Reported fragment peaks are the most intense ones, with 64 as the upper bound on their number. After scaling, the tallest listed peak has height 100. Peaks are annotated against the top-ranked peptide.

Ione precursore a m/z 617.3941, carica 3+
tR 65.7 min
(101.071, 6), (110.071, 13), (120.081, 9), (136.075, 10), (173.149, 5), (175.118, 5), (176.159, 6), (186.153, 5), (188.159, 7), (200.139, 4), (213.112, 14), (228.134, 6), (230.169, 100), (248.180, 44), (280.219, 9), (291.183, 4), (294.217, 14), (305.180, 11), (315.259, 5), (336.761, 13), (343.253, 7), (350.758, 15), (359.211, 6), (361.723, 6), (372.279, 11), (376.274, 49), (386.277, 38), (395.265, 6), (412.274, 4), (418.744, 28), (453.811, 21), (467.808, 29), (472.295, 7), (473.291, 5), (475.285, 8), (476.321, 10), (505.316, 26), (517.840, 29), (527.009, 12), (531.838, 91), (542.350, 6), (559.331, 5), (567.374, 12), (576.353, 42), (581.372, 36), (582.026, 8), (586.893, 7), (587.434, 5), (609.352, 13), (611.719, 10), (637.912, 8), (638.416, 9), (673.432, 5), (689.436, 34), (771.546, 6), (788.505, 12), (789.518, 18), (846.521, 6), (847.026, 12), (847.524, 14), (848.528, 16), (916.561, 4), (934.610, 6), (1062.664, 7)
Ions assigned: 230.169: cleaved tag, 531.838: b5^2, 376.274: y1, 576.353: y3, 386.277: b3^2, 581.372: b6^2, 689.436: y4, 467.808: b4^2, 505.316: y2, 350.758: b2^2, 294.217: b1^2, 788.505: y5, 611.719: precursor-NH3^3, 136.075: imm Y, 638.416: b7^2 13C, 637.912: b7^2, 1062.664: b5, 771.546: b3, 228.134: internal QV, 934.610: b4, 101.071: imm Q, 673.432: b8^2, 559.331: y3-NH3, 200.139: internal QV-CO, 916.561: y6
Likeliest peptide: (tmt)-K(tmt)LAYQVLAEK(tmt) (prob. 99%)
Matched intensity: 58% | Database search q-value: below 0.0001 | Source protein: Non-SMC condensin I complex, subunit G (Ncapg, E9PWG6) | Species: Mus musculus

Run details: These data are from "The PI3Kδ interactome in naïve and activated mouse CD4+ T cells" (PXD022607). In terms of species, the sample is from Mus musculus. Sample conditions: material: CD4+ T cell blasts; extract: streptavidin affinity purification; mixed: p110δ-AviTag vs control pull-down, unstimulated vs TCR-stimulated. Digestion was done with trypsin. Setup: Q Exactive Plus, HCD.